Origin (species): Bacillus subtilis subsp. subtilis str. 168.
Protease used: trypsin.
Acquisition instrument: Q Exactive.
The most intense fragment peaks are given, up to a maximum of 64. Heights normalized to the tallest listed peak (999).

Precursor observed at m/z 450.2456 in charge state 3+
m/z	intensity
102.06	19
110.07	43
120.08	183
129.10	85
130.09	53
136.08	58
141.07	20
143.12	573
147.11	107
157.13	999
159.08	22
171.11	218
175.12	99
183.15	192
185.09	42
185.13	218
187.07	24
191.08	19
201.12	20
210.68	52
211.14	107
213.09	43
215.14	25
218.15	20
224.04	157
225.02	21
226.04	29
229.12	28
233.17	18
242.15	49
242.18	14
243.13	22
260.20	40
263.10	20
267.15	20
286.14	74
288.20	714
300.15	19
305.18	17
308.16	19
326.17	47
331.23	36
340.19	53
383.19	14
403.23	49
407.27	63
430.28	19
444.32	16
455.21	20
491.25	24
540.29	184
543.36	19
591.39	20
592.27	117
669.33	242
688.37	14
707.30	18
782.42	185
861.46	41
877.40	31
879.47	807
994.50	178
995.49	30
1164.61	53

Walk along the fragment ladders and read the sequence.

The uncharged mass of the precursor at m/z 450.2456 (3+) is 1347.715 Da.

y ladder (C-terminus first), start = water + proton (19.018):
y1 175.12: +156.10 = R
y2 288.20: +113.08 = L/I
y3 403.23: +115.03 = D
y4 540.29: +137.06 = H
y5 669.33: +129.04 = E
y6 782.42: +113.09 = L/I
y7 879.47: +97.05 = P
y8 994.50: +115.03 = D
y10 1164.61: +170.11 = tentatively A + V, or G + L/I, order unknown
Spacing between the final y ion and MH+: 184.11 = tentatively A + L/I, order unknown

We read the b series from the N-terminus, starting from a proton (1.007):
b2 185.13: +184.12 = tentatively A + L/I, order unknown
b3 242.15: +57.02 = G

Given the precursor mass, the b ion at 242.15 and the y ion at 994.50 break bonds that are 113.08 apart: L/I

So far the sequence reads (184.12 Da)GLDPLEHDLR, with masses in place of the unread parts. Each L may be isoleucine.

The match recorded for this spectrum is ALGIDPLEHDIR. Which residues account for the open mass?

- AL: calculated 184.121, observed 184.12
The peptide's calculated mass is 1347.715 Da.

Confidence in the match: firm
Peaks accounted for:
ion	m/z
a2+	157.13
y7+	879.47
y2+	288.20
int(LG-CO)	143.12
y5+	669.33
int(LG)	171.11
b2+	185.13
int(PL-CO)	183.15
y6+	782.42
y4+	540.29
y8+	994.50
int(PLEHD)	592.27
int(PL)	211.14
y1+	175.12
int(GID)	286.14
int(PLE)	340.19
y10+	1164.61
b3+	242.15
y3+	403.23
int(IDP)	326.17
immonium H	110.07
int(DP)	213.09
int(DP-CO)	185.09
y7-H2O+	861.46
int(ID)	229.12
int(LE-CO)	215.14
int(LE)	243.13
int(DPLE)	455.21
int(ID-CO)	201.12
immonium E	102.06
y6-NH3++	383.19